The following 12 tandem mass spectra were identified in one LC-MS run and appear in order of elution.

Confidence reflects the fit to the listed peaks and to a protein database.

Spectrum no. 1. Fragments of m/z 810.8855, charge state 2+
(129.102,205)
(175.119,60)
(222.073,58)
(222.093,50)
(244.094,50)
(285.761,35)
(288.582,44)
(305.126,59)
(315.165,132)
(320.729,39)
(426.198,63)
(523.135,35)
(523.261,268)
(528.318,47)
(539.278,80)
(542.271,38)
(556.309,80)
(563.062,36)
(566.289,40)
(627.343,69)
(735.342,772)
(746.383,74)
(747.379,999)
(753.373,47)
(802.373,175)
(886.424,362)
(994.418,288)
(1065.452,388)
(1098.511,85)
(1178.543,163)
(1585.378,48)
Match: KADQLAGSDPDYANR (prob. 0.99)
Chemical formula: C67H105N21O26 | Observed mass: 1619.756 Da
Identified fragments:
175.119 y1
244.094 internal-DQ
315.165 b3
426.198 b4-NH3
523.261 y4
539.278 b5-NH3
556.309 b5
627.343 b6
735.342 y6
802.373 prec-NH3++
886.424 b9
994.418 y9
1065.452 y10
1098.511 b11
1178.543 y11

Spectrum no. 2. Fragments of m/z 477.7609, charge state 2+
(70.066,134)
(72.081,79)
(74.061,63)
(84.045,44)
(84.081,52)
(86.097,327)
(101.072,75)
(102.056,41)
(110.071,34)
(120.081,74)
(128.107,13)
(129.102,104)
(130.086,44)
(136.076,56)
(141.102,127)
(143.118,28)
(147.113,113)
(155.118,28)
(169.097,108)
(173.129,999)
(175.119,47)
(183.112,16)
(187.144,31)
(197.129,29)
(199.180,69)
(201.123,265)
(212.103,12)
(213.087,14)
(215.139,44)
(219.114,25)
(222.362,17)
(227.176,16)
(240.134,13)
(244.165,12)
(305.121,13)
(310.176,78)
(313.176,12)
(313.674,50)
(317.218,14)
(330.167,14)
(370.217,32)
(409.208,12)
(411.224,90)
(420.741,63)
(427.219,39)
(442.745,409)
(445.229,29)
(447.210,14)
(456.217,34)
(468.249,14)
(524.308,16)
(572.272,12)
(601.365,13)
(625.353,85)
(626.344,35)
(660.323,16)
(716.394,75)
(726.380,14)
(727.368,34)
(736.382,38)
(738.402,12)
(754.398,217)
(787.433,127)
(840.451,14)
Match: TVETITYK (prob. 0.99)
Chemical formula: C43H71N9O15 | Observed mass: 953.507 Da
Identified fragments:
72.081 V immonium
74.061 a1
84.045 E-H2O immonium
84.081 K-NH3 immonium
86.097 L/I immonium
102.056 E immonium
129.102 y1-H2O
130.086 y1-NH3
136.076 Y immonium
147.113 y1
173.129 a2
183.112 b2-H2O
187.144 internal-TI-CO
197.129 internal-TI-H2O
201.123 b2
215.139 internal-TI
310.176 y2
330.167 b3
411.224 y3
445.229 internal-ETIT
524.308 y4
625.353 y5
736.382 y6-H2O
754.398 y6

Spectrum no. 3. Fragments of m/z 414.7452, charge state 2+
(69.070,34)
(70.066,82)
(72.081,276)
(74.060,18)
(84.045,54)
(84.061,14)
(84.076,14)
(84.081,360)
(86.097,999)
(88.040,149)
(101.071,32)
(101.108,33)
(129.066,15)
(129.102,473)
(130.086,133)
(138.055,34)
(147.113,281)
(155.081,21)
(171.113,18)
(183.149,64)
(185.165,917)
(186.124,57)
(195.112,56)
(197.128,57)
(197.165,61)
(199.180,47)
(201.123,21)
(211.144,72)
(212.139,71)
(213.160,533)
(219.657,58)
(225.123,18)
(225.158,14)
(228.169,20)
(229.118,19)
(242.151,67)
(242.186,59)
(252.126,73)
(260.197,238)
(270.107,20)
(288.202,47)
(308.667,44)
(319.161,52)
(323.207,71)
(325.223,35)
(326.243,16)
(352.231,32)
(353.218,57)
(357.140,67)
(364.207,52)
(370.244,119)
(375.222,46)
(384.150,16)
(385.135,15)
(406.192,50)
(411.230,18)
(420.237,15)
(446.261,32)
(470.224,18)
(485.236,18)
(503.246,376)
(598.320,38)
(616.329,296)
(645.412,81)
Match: VILPSGDK (prob. 0.98)
Chemical formula: C37H65N9O12 | Observed mass: 827.476 Da
Identified fragments:
70.066 P immonium
72.081 V immonium
84.081 K-NH3 immonium
86.097 L/I immonium
88.040 D immonium
101.108 K immonium
129.102 y1-H2O
130.086 y1-NH3
147.113 y1
183.149 internal-LP-CO
185.165 a2
211.144 internal-LP
213.160 b2
252.126 y5++
308.667 y6++
319.161 y3
326.243 b3
357.140 internal-PSGD
406.192 y4
485.236 y5-H2O
503.246 y5
598.320 y6-H2O
616.329 y6

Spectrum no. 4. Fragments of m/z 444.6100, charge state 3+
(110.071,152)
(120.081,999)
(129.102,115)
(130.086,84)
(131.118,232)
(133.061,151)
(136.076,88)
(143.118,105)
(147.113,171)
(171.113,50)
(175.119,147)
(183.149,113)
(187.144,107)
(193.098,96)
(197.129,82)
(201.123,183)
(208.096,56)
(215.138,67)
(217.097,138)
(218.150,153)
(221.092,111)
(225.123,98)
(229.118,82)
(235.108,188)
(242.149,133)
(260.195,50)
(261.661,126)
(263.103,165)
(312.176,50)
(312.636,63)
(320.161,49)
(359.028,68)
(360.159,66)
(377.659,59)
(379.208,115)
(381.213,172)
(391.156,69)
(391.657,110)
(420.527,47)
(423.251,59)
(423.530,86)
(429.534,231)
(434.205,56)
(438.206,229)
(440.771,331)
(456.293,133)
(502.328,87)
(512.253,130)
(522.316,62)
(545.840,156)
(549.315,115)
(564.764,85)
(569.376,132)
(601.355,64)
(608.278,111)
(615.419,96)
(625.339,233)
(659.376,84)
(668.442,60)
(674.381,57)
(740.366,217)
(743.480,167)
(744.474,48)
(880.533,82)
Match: LQPIHQILTLR (prob. 0.99)
Chemical formula: C61H106N18O15 | Observed mass: 1330.808 Da
Identified fragments:
110.071 H immonium
175.119 y1
225.123 b2-NH3
242.149 b2
440.771 y7++
502.328 y4
545.840 y9++
601.355 y10-NH3++
615.419 y5
743.480 y6
880.533 y7

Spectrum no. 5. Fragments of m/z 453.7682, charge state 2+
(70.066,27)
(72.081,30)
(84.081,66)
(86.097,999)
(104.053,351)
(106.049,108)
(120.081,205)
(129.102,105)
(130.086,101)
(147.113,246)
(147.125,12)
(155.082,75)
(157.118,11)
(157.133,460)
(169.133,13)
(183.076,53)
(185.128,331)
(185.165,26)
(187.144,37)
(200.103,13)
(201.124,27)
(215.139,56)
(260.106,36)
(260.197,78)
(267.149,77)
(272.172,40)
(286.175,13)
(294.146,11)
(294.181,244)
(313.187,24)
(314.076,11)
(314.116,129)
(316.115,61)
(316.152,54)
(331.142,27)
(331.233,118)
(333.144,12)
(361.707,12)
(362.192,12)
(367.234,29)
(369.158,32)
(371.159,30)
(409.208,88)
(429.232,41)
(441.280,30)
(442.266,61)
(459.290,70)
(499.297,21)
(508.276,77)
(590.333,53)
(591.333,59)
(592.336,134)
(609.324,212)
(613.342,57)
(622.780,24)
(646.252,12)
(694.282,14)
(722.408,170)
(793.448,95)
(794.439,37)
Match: LAITVDFK (prob. 0.99)
Chemical formula: C43H71N9O12 | Observed mass: 905.522 Da
Identified fragments:
72.081 V immonium
84.081 K-NH3 immonium
86.097 L/I immonium
120.081 F immonium
129.102 y1-H2O
130.086 y1-NH3
147.113 y1
157.133 a2
185.128 b2
187.144 internal-IT-CO
201.124 internal-TV
215.139 internal-IT
286.175 internal-AIT
294.181 y2
316.152 internal-TVD
361.707 y6++
409.208 y3
429.232 internal-ITVD
508.276 y4
609.324 y5
722.408 y6
793.448 y7

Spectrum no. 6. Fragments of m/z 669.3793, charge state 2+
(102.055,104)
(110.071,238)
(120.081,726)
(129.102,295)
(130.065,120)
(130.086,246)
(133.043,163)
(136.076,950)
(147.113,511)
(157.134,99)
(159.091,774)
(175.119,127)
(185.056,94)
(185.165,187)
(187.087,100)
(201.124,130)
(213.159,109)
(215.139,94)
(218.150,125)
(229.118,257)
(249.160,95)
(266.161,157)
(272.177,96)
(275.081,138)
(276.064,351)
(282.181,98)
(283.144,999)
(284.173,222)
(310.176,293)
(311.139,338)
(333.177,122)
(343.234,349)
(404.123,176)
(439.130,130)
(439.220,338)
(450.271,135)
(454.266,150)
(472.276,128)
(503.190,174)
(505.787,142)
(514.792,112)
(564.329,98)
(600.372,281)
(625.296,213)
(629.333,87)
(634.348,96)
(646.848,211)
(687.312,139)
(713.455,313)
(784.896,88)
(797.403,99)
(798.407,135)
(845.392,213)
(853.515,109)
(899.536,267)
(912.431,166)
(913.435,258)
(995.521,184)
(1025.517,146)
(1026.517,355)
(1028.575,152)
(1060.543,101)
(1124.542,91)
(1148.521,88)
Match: (-17.03)-QVVEWIKEPVK (prob. 0.99)
Chemical formula: C64H100N14O17 | Observed mass: 1336.744 Da
Identified fragments:
102.055 E immonium
129.102 y1-H2O
130.086 y1-NH3
147.113 y1
159.091 W immonium
282.181 a3
310.176 b3
343.234 y3
439.220 b4
450.271 y7++
454.266 y4-H2O
472.276 y4
505.787 y8-H2O++
514.792 y8++
564.329 y9++
600.372 y5
625.296 b5
713.455 y6
899.536 y7
995.521 b8
1028.575 y8

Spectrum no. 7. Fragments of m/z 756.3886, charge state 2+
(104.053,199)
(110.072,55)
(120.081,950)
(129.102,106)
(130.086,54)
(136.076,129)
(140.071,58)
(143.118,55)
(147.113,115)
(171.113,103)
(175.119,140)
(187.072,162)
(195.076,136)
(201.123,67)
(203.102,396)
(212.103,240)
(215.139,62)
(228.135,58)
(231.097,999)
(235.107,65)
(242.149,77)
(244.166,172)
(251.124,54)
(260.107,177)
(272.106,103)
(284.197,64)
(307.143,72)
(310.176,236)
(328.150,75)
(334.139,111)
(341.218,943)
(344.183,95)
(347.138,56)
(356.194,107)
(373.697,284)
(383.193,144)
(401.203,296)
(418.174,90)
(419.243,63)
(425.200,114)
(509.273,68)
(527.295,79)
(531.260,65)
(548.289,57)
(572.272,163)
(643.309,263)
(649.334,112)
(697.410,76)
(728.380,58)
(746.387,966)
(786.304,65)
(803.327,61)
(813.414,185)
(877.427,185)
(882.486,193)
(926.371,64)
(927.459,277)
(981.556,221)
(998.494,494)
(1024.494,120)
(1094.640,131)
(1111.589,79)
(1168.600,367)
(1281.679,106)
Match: TEIGIANGIAFDYK (prob. 0.99)
Chemical formula: C69H106N16O22 | Observed mass: 1510.763 Da
Identified fragments:
120.081 F immonium
129.102 y1-H2O
130.086 y1-NH3
136.076 Y immonium
143.118 internal-IG-CO
147.113 y1
171.113 internal-IG
203.102 a2
231.097 b2
242.149 internal-GIA
284.197 internal-IGI
310.176 y2
334.139 internal-AFD
344.183 b3
356.194 internal-GIAN
383.193 b4-H2O
401.203 b4
425.200 y3
572.272 y4
643.309 y5
813.414 y7
927.459 y8
998.494 y9
1111.589 y10
1168.600 y11
1281.679 y12
Another precursor seems to contribute: ASMQLVNAGLWPPK, charge 2, m/z 756.41; its peaks: y2 244.166, y3 341.218, b4 418.174, y4 527.295, b5 531.260, y8 882.486, y9 981.556, y10 1094.640

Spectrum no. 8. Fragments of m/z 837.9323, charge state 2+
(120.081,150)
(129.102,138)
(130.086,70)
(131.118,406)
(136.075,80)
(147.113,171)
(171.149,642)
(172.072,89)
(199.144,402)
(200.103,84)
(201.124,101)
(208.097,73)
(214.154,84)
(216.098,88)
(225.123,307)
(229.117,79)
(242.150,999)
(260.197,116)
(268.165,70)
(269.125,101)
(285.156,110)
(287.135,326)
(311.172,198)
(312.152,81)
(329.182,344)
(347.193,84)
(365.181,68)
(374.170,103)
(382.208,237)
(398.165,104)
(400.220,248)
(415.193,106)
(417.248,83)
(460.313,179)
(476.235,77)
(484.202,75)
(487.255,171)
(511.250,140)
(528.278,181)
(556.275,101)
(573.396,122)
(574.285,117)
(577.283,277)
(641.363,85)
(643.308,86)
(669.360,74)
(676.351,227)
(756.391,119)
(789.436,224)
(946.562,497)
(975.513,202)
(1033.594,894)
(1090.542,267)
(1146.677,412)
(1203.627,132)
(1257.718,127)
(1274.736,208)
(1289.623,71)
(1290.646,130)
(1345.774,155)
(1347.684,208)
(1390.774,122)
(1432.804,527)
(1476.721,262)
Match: VVEGSLDWLVTEAEK (prob. 0.99)
Chemical formula: C75H119N17O26 | Observed mass: 1673.850 Da
Identified fragments:
129.102 y1-H2O
130.086 y1-NH3
147.113 y1
171.149 a2
199.144 b2
329.182 y3-H2O
347.193 y3
476.235 y4
577.283 y5
676.351 y6
789.436 y7
975.513 y8
1090.542 y9
1203.627 y10
1347.684 y12
1476.721 y13
Another precursor seems to contribute: LQSAQISPFELSIIK, charge 2, m/z 837.48; its peaks: b2 242.150, y2 260.197, b4 400.220, y4 460.313, b5 528.278, y5 573.396, b6 641.363, y8 946.562, y9 1033.594, y10 1146.677, y11 1274.736, y12 1345.774, y13 1432.804

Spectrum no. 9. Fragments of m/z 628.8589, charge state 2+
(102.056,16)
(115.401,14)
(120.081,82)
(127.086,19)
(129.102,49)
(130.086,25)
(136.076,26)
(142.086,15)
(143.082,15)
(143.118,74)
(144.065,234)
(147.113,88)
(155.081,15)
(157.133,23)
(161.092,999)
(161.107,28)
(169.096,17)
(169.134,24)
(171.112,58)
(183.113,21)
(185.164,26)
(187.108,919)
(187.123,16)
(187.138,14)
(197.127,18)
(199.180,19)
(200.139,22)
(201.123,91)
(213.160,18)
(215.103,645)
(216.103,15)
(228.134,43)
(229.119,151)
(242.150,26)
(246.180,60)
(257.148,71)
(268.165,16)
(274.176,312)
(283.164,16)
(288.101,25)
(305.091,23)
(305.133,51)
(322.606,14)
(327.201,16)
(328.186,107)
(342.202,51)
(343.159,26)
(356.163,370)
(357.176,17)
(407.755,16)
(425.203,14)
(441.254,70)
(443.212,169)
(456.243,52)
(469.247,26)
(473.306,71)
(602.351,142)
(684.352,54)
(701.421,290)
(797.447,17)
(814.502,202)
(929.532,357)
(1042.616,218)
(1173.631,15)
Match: DVLDIVENLVK (prob. 0.99)
Chemical formula: C56H97N13O19 | Observed mass: 1255.703 Da
Identified fragments:
102.056 E immonium
129.102 y1-H2O
130.086 y1-NH3
147.113 y1
185.164 internal-VL-CO
187.108 a2
200.139 internal-NL-CO
201.123 internal-LD-CO
213.160 internal-VL
215.103 b2
228.134 internal-NL
229.119 internal-LD
246.180 y2
327.201 internal-NLV
328.186 b3
342.202 y6-H2O++
343.159 internal-VEN
357.176 internal-ENL
407.755 y7++
425.203 b4-H2O
443.212 b4
456.243 internal-IVEN
473.306 y4
602.351 y5
701.421 y6
814.502 y7
929.532 y8
1042.616 y9

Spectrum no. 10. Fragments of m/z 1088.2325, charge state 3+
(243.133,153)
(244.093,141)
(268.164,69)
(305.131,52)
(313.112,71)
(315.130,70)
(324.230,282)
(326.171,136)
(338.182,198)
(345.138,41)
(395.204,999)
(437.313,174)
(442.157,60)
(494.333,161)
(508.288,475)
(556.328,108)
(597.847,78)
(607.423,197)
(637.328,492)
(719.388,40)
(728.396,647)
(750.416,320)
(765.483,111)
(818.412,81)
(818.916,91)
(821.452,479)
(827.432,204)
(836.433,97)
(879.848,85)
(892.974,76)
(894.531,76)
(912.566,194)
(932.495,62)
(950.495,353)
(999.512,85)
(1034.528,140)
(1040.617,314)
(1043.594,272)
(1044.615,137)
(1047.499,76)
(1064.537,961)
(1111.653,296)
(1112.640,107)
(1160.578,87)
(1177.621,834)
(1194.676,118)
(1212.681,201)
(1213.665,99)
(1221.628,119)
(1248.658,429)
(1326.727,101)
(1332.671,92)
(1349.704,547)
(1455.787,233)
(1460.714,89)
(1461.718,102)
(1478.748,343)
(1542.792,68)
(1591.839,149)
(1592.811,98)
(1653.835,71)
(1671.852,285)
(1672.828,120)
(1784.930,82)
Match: IPIIGLGTFQATNESELETALNEALEIGYR (prob. 0.95)
Chemical formula: C145H232N36O49 | Observed mass: 3261.676 Da
Identified fragments:
243.133 internal-EL
244.093 internal-NE
315.130 internal-NEA
324.230 b3
338.182 y2
345.138 internal-TNE
395.204 y3
437.313 b4
494.333 b5
508.288 y4
607.423 b6
637.328 y5
750.416 y6
765.483 b8
821.452 y7
912.566 b9
932.495 y8-H2O
950.495 y8
1040.617 b10
1047.499 y9-NH3
1064.537 y9
1111.653 b11
1177.621 y10
1194.676 b12-H2O
1248.658 y11
1326.727 b13
1332.671 y12-NH3
1349.704 y12
1455.787 b14
1461.718 y13-NH3
1478.748 y13
1591.839 y14
1653.835 b16-H2O
1671.852 b16
1784.930 b17

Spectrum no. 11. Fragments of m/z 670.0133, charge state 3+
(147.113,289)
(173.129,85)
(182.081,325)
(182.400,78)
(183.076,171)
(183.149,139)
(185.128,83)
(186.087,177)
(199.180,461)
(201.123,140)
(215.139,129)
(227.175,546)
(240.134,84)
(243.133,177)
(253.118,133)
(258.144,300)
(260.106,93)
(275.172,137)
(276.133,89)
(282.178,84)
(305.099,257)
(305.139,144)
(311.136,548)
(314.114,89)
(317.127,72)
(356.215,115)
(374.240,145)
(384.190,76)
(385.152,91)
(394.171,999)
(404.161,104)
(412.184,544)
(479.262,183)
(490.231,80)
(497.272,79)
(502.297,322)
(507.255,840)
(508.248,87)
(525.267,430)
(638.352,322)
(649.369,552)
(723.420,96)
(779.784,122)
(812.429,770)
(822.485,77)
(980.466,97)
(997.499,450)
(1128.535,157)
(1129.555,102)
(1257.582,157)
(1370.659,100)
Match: (-17.03)-QAQTILLEMGQYFQVQK (prob. 0.99)
Chemical formula: C91H142N22O27S | Observed mass: 2007.018 Da
Identified fragments:
147.113 y1
183.076 b2
186.087 internal-GQ
199.180 internal-IL-CO
215.139 internal-TI
227.175 internal-IL
243.133 internal-LE
258.144 y2-NH3
275.172 y2
276.133 internal-FQ
311.136 b3
317.127 internal-MGQ
356.215 internal-LLE
374.240 y3
384.190 a4
394.171 b4-H2O
412.184 b4
497.272 a5
502.297 y4
507.255 b5-H2O
508.248 b5-NH3
525.267 b5
638.352 b6
649.369 y5
812.429 y6
980.466 y8-NH3
997.499 y8
1128.535 y9
1257.582 y10
1370.659 y11

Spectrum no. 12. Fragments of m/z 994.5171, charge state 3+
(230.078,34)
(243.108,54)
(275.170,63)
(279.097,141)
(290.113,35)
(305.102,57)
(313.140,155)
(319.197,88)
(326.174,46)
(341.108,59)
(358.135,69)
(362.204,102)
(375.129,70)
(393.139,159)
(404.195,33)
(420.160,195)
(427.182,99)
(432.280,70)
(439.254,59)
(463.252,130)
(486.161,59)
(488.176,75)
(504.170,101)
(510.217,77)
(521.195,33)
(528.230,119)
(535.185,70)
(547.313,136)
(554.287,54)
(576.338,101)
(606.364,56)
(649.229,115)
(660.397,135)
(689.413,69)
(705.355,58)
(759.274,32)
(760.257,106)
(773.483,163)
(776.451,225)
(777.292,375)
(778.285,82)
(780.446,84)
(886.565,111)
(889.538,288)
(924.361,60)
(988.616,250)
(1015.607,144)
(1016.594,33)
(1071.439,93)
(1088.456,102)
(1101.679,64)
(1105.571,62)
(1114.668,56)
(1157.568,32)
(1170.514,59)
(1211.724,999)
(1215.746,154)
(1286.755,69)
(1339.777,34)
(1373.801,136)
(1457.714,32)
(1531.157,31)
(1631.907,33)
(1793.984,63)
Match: ELANTQNGNFVYSGLSANLVLSLLTSGAK (prob. 0.90)
Chemical formula: C131H213N35O44 | Observed mass: 2980.529 Da
Identified fragments:
275.170 y3
362.204 y4
463.252 y5
576.338 y6
689.413 y7
776.451 y8
889.538 y9
988.616 y10
1101.679 y11
1215.746 y12
1286.755 y13
1373.801 y14
1793.984 y18

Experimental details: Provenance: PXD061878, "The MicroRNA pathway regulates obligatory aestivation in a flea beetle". Organism of origin: Psylliodes chrysocephalus. Experimental condition: material: whole body, adult females (pool of 4). Digestion enzyme: trypsin. Mass spectrometer: Q Exactive. Fragmentation method: HCD.